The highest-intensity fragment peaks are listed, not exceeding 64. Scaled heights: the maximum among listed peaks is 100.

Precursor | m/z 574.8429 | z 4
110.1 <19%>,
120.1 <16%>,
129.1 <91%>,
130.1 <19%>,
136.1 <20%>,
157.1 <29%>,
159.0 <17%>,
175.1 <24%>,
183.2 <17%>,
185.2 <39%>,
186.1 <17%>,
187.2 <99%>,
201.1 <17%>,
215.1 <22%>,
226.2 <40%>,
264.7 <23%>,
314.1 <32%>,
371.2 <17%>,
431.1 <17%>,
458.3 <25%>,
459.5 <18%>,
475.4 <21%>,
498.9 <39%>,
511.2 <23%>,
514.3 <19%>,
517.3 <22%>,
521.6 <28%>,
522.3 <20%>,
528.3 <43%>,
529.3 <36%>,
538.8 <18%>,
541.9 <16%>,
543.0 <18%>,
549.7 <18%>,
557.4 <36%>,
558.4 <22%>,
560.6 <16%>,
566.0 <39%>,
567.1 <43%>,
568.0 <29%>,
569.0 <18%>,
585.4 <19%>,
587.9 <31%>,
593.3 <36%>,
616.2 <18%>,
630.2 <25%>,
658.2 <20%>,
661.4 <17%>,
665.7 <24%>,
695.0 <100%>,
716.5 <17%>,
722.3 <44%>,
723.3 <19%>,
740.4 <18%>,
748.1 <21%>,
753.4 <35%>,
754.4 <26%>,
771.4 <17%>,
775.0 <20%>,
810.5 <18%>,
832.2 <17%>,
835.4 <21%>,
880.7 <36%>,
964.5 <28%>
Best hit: TIPPKPAVSSGKPLVAPKPAANR, probable
Modified residues: none
Formula: C104H178N30O28
Error: -0.1 ppm
Explained intensity: 27%
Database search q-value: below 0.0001
From protein: SH3 domain-containing protein 19 (Sh3d19, Q91X43)
Position in protein: 41-63
Organism: Mus musculus
Peak identities: 695.0 [y21^3] | 187.2 [a2] | 528.3 [y5] | 567.1 [y11^2] | 880.7 [y18^2] | 753.4 [y7] | 175.1 [y1] | 511.2 [y5-17] | 264.7 [y5^2] | 215.1 [b2] | 431.1 [y4] | 832.2 [y17^2]

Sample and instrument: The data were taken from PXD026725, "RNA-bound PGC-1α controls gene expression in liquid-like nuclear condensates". Taxonomy: Mus musculus. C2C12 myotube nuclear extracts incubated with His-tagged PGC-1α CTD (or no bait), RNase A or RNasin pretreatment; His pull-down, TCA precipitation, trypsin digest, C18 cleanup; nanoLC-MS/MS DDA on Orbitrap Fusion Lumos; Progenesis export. Enzyme: trypsin. Fragment tolerance: 0.5 m/z.